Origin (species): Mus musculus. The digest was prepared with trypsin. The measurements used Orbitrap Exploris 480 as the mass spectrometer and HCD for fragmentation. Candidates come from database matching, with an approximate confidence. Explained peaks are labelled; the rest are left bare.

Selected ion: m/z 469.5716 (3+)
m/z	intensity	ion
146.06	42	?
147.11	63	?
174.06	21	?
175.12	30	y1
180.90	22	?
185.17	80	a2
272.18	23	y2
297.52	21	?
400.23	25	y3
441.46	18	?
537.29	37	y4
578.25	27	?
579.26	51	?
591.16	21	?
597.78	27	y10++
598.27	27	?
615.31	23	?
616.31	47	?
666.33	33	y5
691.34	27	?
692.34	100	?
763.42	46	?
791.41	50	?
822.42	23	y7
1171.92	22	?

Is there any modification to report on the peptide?
None.

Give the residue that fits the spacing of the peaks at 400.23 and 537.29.
A difference of 137.06 is observed; it matches histidine (H), residue mass 137.06.

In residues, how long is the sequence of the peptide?
Length: 12 residues.

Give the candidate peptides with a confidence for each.
VLEENGVEHQPR
Assignment confidence: 99%

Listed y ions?
y1, y2, y3, y4, y5, y7 and y10.

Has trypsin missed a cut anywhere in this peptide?
Missed sites: 0.

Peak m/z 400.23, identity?
Identity of m/z 400.23: y3 - the last 3 residues (QPR), charge 1+.